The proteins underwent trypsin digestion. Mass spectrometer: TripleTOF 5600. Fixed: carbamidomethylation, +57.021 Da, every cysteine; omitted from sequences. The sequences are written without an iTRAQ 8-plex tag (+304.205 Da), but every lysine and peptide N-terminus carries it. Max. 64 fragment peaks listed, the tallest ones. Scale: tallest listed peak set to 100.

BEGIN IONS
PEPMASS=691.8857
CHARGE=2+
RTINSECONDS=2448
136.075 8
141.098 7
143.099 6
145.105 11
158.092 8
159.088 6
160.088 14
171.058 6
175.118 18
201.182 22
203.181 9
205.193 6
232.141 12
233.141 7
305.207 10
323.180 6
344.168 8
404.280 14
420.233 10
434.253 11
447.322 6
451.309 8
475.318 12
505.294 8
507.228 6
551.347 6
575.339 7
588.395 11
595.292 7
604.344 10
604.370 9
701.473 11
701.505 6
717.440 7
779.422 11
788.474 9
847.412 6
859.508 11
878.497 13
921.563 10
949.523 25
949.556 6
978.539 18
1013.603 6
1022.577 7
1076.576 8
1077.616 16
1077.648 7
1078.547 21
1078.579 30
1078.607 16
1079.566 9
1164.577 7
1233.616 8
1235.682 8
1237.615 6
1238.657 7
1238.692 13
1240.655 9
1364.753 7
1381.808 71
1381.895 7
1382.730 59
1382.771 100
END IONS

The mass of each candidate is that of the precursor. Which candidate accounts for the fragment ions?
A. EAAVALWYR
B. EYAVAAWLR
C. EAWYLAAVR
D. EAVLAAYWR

Which one? D, EAVLAAYWR.

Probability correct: 99%
Marked peaks: 136.075 imm. Y, 158.092 y1-NH3, 175.118 y1, 344.168 y2-NH3, 434.253 b1, 505.294 b2, 507.228 y3-NH3, 595.292 y4, 604.370 b3, 717.440 b4, 779.422 y6, 788.474 b5, 859.508 b6, 878.497 y7, 949.523 y8, 1022.577 b7, 1382.771 parent